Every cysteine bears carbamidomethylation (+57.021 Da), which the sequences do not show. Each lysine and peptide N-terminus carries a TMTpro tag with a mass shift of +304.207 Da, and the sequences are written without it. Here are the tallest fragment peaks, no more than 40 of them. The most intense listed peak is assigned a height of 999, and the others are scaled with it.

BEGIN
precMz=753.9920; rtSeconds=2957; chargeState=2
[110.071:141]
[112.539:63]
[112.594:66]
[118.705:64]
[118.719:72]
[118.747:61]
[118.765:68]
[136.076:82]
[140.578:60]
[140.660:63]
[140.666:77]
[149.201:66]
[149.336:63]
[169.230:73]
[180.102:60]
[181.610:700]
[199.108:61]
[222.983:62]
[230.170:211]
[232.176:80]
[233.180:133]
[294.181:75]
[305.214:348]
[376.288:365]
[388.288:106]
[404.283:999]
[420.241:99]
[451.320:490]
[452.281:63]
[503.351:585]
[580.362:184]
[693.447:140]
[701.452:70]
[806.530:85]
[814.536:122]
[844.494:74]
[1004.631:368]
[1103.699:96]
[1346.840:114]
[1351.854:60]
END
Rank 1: VVITPEIK
Conf.: 70%
Lower-ranked matches: VVITPIEK (confidence 10%); another sequence or form (confidence 20%)
These differ by one swap of neighbours.
Observed mass: 1505.969 Da
Labelled peaks under the best match:
  404.283 b(1)
  503.351 b(2)
  451.320 y(1)
  1004.631 y(6)
  376.288 a(1)
  305.214 whole tag
  693.447 y(3)
  814.536 b(5)
  1103.699 y(7)
  199.108 int(TP)

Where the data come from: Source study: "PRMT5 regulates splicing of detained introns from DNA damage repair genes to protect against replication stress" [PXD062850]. Derived from Homo sapiens. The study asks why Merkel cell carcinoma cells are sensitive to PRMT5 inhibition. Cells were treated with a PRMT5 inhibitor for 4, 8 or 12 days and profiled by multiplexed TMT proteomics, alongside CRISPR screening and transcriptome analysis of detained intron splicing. The sample: material: Merkel cell carcinoma cells. Digestion of the proteins employed trypsin. Precursors were fragmented using HCD; instrument: Orbitrap Eclipse.